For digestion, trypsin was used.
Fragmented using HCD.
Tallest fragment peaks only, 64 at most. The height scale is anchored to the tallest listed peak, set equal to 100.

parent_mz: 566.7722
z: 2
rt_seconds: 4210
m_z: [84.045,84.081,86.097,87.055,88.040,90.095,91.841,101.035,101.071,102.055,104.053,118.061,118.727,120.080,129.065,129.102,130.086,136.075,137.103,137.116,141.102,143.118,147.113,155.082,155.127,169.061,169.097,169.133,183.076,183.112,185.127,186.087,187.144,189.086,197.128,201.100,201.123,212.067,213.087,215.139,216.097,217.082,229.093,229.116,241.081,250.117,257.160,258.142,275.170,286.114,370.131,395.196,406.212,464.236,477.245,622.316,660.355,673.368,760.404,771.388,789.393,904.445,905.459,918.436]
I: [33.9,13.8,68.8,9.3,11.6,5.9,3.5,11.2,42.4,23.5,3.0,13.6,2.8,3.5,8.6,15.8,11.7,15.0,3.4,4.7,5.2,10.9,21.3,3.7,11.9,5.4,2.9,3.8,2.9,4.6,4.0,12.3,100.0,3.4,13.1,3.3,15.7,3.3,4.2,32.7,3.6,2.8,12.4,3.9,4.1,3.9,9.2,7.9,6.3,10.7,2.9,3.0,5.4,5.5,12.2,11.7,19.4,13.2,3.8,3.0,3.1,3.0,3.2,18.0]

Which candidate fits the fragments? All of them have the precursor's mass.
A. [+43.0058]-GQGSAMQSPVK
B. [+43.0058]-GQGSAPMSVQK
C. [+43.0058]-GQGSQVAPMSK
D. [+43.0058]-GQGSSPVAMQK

D, that is, [+43.0058]-GQGSSPVAMQK. Series b and y, matched ions: 6 for A, 7 for B, 6 for C and 10 for D.

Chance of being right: 0.99
Peak annotations: 84.045 [immonium Q-NH3], 84.081 [immonium K-NH3], 101.035 [b1], 101.071 [immonium Q], 104.053 [immonium M], 129.102 [y1-H2O], 130.086 [y1-NH3], 147.113 [y1], 201.100 [a2], 212.067 [b2-NH3], 229.093 [b2], 257.160 [y2-H2O], 258.142 [y2-NH3], 275.170 [y2], 286.114 [b3], 406.212 [y3], 477.245 [y4], 673.368 [y6], 760.404 [y7], 904.445 [y9]